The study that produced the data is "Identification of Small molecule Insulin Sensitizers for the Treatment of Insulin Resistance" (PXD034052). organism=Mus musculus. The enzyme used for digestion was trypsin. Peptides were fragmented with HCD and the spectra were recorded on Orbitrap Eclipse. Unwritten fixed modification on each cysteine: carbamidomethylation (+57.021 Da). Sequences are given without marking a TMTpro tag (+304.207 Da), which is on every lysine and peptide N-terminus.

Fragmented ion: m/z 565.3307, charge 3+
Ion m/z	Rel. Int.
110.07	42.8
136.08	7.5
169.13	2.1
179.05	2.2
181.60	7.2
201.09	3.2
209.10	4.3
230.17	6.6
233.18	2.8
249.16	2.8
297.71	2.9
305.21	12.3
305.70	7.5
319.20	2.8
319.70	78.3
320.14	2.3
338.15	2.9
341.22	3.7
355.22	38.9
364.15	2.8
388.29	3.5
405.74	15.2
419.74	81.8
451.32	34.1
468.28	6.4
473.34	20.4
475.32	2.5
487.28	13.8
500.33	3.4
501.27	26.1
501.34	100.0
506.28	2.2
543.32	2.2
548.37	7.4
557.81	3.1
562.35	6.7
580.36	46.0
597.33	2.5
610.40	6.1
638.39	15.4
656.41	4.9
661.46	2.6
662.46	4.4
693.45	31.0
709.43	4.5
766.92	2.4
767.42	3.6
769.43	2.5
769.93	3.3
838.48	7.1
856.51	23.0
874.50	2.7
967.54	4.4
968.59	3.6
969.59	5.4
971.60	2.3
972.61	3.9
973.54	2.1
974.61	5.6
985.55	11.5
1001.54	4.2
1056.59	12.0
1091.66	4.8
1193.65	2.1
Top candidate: PVHAEYLEK (prob. 0.99)
PTMs: only the fixed ones; Mass error: +0.4 ppm; Backbone bonds with an ion: 7 of 8; Residues whose order the peaks leave open: P1-V2
Interpreted peaks:
y1 451.32
y2 580.36
y3 693.45
y4 856.51
y5 985.55
y6 1056.59
y7 1193.65
y7²⁺ 597.33
b2 501.34
b3 638.39
b3²⁺ 319.70
b4 709.43
b4²⁺ 355.22
b5 838.48
b5²⁺ 419.74
b6 1001.54
b6²⁺ 501.27
b7²⁺ 557.81
y2-H2O 562.35
y5-H2O 967.54
a2 473.34
a3 610.40
a6 973.54
AE internal 201.09
HA internal 209.10
HAE-H2O internal 320.14
HAE internal 338.15
AEY internal 364.15
immonium H 110.07
immonium Y 136.08
cleaved tag 305.21